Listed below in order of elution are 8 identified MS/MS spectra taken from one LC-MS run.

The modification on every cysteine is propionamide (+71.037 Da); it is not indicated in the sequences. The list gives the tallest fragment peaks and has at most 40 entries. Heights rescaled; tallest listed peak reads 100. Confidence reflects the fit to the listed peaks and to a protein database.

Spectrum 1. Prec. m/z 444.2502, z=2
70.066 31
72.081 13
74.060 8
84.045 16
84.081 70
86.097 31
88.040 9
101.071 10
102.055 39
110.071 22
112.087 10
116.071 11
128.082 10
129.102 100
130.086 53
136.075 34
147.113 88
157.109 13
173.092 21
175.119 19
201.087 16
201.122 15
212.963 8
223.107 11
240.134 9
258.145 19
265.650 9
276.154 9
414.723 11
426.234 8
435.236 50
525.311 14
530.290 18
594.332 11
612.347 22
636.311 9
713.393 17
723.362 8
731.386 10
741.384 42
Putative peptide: RPLSASEK
How sure: 99%
PTMs: none
Backbone bonds with an ion: 4 of 7
Order not shown by the fragments: P2-A5
Fragment matches:
y1+	147.113
y2+	276.154
y7+	731.386
b5+	525.311
b6+	612.347
b7+	741.384
y1-H2O+	129.102
y1-NH3+	130.086
y2-H2O+	258.145
y7-H2O+	713.393
b6-H2O+	594.332
b7-H2O+	723.362
precursor-H2O++	435.236
imm. P	70.066
imm. E-H2O	84.045
imm. K-NH3	84.081
imm. L/I	86.097
imm. E	102.055
imm. R-NH3	112.087

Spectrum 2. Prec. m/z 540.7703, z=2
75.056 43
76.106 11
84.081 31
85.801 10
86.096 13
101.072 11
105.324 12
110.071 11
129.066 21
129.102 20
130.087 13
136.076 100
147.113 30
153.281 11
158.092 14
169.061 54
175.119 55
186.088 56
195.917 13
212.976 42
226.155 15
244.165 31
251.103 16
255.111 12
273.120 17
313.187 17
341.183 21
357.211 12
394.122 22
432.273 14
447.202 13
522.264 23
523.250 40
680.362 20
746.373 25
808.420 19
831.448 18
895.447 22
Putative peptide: GQSQTM[Oxidation]ATLK
How sure: 99%
PTMs: oxidation on M6
Backbone bonds with an ion: 5 of 9
Order not shown by the fragments: G1-Q2, T5-M6, A7-L9
Fragment matches:
y1+	147.113
y4+	432.273
y6+	680.362
y7+	808.420
y8+	895.447
b2+	186.088
b3+	273.120
y1-H2O+	129.102
y1-NH3+	130.087
y8-CH4SO+	831.448
b2-NH3+	169.061
b3-H2O+	255.111
a2+	158.092
imm. K-NH3	84.081
imm. L/I	86.096
imm. Q	101.072

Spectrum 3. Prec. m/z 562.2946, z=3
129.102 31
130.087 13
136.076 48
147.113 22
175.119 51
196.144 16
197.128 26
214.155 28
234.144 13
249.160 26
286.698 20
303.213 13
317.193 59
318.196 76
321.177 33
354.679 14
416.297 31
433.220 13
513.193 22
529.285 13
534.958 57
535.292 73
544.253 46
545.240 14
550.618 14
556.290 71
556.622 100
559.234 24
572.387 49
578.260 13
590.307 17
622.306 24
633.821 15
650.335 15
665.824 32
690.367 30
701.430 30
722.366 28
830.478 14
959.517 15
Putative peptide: QLLSHM[Oxidation]EEEGVIKR
How sure: 99%
PTMs: oxidation on M6
Backbone bonds with an ion: 10 of 13
Order not shown by the fragments: Q1-L2, H5-M6, G10-V11
Fragment matches:
y1+	175.119
y2+	303.213
y3+	416.297
y5+	572.387
y5++	286.698
y6+	701.430
y7+	830.478
y8+	959.517
y10++	622.306
y11++	665.824
y12++	722.366
y10-CH4SO++	590.307
y11-CH4SO++	633.821
y12-CH4SO++	690.367
b6-H2O++	354.679
a2+	214.155
precursor-H2O+++	556.290
precursor-NH3+++	556.622

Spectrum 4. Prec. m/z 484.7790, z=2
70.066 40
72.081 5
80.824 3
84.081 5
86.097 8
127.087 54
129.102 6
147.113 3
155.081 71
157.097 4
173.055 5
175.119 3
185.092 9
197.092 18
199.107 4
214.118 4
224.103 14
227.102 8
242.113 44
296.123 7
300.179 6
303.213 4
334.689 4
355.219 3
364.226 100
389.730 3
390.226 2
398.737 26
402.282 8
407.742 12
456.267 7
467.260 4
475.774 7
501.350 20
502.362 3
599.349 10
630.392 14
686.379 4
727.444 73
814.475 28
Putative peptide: SPGPASALLR
How sure: 90%
PTMs: none
Backbone bonds with an ion: 4 of 9
Order not shown by the fragments: S1-P2, A5-L9
Fragment matches:
y1+	175.119
y6+	630.392
y7+	727.444
y7++	364.226
b2+	185.092
b3+	242.113
y7-H2O++	355.219
b3-H2O+	224.103
a2+	157.097
a3+	214.118
precursor-H2O++	475.774
internal PG-CO	127.087
internal PG	155.081
imm. P	70.066
imm. L/I	86.097

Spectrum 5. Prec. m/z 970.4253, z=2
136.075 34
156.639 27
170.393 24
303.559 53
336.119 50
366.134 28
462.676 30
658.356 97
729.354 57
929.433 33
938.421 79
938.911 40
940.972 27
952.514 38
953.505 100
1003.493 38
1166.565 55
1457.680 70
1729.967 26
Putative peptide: DGYM[Oxidation]PGHYSLQNWEAR
How sure: 90%
PTMs: oxidation on M4
Backbone bonds with an ion: 4 of 15
Order not shown by the fragments: D1-Y3, P5-H7, S9-R16
Fragment matches:
y8+	1003.493
y9+	1166.565
y12+	1457.680
y12++	729.354
b3+	336.119
precursor-CH4SO++	938.421
imm. Y	136.075

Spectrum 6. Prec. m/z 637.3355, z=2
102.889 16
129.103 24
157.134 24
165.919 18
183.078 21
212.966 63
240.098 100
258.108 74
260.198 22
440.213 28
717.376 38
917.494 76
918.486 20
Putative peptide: [Acetyl]-ASGVTVNDEVIK
How sure: 90%
PTMs: acetylation on the N-terminus
Backbone bonds with an ion: 4 of 11
Order not shown by the fragments: A1-G3, T5-V6, N7-V10, I11-K12
Fragment matches:
y2+	260.198
y6+	717.376
y8+	917.494
b3+	258.108
y1-H2O+	129.103
b2-H2O+	183.078
b3-H2O+	240.098
b5-H2O+	440.213

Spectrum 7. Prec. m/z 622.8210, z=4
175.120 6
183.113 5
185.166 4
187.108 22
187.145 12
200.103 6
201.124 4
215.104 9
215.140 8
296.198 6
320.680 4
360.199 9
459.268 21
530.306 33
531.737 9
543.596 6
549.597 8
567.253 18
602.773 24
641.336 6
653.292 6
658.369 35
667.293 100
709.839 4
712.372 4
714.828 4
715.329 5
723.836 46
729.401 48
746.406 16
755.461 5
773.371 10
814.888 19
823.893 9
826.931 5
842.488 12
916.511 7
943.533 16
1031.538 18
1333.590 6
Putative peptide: SPRPHNEEDAAELVTIAQAVNAR
How sure: 99%
PTMs: none
Backbone bonds with an ion: 13 of 22
Order not shown by the fragments: S1-D9, N21-A22
Fragment matches:
y1+	175.120
y3+	360.199
y4+	459.268
y5+	530.306
y6+	658.369
y7+	729.401
y8+	842.488
y9+	943.533
b9++	531.737
b10++	567.253
b11++	602.773
b12+	1333.590
b12++	667.293
b13++	723.836
b14++	773.371
b15++	823.893
b15+++	549.597
y6-NH3+	641.336
y7-NH3+	712.372
y16-H2O++	826.931
b13-H2O++	714.828
b13-NH3++	715.329
b15-H2O++	814.888
internal VT-H2O	183.113
internal TI-CO	187.145
internal AQ	200.103
internal VT	201.124
internal TI	215.140

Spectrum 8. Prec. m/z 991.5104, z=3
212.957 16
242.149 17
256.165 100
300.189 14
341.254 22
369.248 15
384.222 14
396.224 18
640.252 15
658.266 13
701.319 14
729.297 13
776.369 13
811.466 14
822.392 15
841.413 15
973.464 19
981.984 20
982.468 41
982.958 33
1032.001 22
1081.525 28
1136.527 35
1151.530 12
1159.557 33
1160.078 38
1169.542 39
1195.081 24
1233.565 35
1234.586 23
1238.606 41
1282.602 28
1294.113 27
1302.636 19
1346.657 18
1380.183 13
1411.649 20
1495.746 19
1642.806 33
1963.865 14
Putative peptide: IAALQSAGVVVSM[Oxidation]SPAQLGTTMYKEFEK
How sure: 90%
PTMs: oxidation on M13
Backbone bonds with an ion: 11 of 27
Order not shown by the fragments: I1-A3, G8-V9, S12-S14, P15-Q17, G19-K28
Fragment matches:
y10+	1233.565
y11+	1346.657
y14+	1642.806
y17++	982.468
y18++	1032.001
y19++	1081.525
y21++	1159.557
y22++	1195.081
y23++	1238.606
y24++	1302.636
b3+	256.165
b4+	369.248
b9+	811.466
y17-H2O++	973.464
y24-NH3++	1294.113
a4+	341.254
internal LQ	242.149
internal AALQ	384.222

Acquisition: Taxonomy: Bos taurus. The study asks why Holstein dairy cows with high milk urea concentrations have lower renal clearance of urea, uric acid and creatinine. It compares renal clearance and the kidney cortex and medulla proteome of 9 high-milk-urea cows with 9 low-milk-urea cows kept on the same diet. Recorded for this sample: strain: German Holstein; material: kidney cortex and medulla; medium: total mixed ration, 15% crude protein. Protease for the digest: trypsin. Instrument | Q Exactive HF.